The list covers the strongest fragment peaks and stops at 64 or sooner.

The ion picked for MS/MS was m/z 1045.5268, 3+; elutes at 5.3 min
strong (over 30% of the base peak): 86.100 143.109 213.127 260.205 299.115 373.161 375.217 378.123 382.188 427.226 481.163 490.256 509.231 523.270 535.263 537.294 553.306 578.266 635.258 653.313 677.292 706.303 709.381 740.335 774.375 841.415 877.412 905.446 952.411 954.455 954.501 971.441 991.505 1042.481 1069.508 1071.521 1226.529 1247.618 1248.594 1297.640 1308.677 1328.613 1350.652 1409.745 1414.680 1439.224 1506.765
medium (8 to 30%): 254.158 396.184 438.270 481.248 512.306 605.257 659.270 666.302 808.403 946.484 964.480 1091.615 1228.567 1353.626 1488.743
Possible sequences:
1. (cam)-LSDFDAIASNHVSITPLNLDLTSYDDLK: low, 55%
2. LSD(cam)FDAIASNHVSITPLNLDLTSYDDLK: very low, 10%
The fragments leave the site open.
Annotation for the leading candidate:
260.205	y2
375.217	y3
490.256	y4
653.313	y5
740.335	y6
841.415	y7
954.455	y8
1069.508	y9
535.263	y9^2
1409.745	y12
1506.765	y13
1439.224	y26^2
373.161	b3
635.258	b5
706.303	b6
1228.567	b11
1414.680	b13
1488.743	y13-H2O
438.270	internal PLNL
481.163	internal SYDD
553.306	internal PLNLD

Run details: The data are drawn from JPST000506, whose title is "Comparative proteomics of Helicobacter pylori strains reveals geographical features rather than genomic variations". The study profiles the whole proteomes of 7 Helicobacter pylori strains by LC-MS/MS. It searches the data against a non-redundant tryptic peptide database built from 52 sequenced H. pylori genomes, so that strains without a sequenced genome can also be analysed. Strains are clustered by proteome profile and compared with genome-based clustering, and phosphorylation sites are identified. The sample: organism: Helicobacter pylori. Digestion was done with trypsin.